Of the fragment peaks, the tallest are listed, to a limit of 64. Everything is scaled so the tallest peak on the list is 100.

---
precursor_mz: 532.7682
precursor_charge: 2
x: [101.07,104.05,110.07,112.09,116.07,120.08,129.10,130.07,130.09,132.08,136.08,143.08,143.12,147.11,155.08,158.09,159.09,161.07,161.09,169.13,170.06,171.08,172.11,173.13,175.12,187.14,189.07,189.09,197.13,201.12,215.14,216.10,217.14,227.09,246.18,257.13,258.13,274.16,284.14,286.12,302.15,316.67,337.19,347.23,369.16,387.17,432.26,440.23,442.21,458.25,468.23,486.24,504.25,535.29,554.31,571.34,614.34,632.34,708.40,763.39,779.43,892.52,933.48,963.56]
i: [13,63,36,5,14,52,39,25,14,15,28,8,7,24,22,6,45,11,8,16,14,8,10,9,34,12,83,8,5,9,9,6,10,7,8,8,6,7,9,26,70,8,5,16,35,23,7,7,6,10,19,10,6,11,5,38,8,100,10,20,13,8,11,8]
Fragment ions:
m/z 104.05: imm(M)
m/z 129.10: y_1-H2O+
m/z 130.09: y_1-NH3+
m/z 147.11: y_1+
m/z 161.07: a_2+
m/z 189.07: b_2+
m/z 246.18: y_2+
m/z 274.16: a_3+
m/z 286.12: MPG internal
m/z 302.15: b_3+
m/z 316.67: y_6++
m/z 347.23: y_3+
m/z 387.17: PGMT internal
m/z 458.25: y_9-H2O++
m/z 486.24: PGMTV internal
m/z 535.29: y_5+
m/z 614.34: y_6-H2O+
m/z 632.34: y_6+
m/z 763.39: y_7+
m/z 933.48: y_9+
Match: MGLMPGMTVK
Confidence in the match: confident, 99%
Modifications: none | Formula: C45H81N11O12S3 | Error: -0.9 ppm | Cleavages seen: 8 of 9 | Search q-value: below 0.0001 | Source protein: DNA-directed RNA polymerase subunit (NCU02103, Q7SDN0) | Residues: 1488-1497 | Organism: Neurospora crassa | Observed mass: 1063.522 Da | Stretches of unproven order: G6-M7

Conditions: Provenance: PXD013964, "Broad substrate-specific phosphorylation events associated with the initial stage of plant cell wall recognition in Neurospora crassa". Source organism: Neurospora crassa. Experimental condition: strain: FGSC 2489; genotype: wild type; medium: Vogel's salts, pre-grown on 2% sucrose; treatment: D-xylose; dose: 2 mM; time: 2 minute. Protein digestion was performed with trypsin. The instrument was Q Exactive.